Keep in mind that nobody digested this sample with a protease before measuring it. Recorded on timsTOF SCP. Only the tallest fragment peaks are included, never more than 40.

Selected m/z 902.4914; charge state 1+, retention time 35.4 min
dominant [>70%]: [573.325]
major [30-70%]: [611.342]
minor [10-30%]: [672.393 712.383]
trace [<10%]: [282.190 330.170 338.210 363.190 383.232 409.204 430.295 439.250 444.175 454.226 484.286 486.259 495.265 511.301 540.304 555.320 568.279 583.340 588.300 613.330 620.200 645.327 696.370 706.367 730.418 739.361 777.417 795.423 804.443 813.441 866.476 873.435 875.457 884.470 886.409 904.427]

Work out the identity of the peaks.
330.170 -> b3, 363.190 -> y4, 383.232 -> PIAT internal, 409.204 -> b4-18, 439.250 -> EVPI internal, 540.304 -> b5, 555.320 -> y6-18, 573.325 -> y6, 583.340 -> a6, 611.342 -> b6, 672.393 -> y7, 712.383 -> b7, 795.423 -> b8-18, 813.441 -> b8, 884.470 -> precursor-18

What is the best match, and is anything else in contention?
TEVPIATTA (99%)